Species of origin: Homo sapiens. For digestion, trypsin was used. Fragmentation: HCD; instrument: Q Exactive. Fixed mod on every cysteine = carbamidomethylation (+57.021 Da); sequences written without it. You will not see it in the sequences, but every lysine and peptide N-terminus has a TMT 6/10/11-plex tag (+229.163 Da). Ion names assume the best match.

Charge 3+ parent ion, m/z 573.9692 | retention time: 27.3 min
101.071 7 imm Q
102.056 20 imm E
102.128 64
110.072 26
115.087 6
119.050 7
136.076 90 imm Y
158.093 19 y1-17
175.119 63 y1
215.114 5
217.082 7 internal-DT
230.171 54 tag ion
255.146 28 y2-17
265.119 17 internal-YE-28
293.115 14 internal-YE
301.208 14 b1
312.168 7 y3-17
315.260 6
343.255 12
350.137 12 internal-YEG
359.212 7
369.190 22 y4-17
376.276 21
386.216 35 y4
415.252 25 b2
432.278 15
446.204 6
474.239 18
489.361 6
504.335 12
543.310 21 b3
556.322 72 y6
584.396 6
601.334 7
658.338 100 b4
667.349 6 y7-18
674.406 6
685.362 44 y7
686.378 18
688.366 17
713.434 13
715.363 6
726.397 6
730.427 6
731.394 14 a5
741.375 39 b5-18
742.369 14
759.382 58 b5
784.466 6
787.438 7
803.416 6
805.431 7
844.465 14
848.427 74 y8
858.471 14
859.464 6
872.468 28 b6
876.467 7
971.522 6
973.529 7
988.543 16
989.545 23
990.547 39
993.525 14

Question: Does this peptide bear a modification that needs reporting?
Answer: Modifications to report: none.

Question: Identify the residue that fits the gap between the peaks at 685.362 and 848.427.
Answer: A difference of 163.065 is observed; it matches tyrosine (Y), residue mass 163.063.

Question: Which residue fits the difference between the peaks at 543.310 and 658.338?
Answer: A residue mass of 115.027, that of aspartate (D), matches the observed gap of 115.028.

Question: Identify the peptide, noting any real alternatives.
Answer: ANQDTIYEGIGGPR
Estimated confidence: very strong, 99%

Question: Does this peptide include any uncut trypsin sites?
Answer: None were missed.

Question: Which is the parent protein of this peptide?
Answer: Collagen alpha-1(V) chain (COL5A1, P20908), residues 436 to 449.

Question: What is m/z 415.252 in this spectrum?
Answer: The m/z 415.252 peak is b2, meaning the first 2 residues (AN), charge 1+.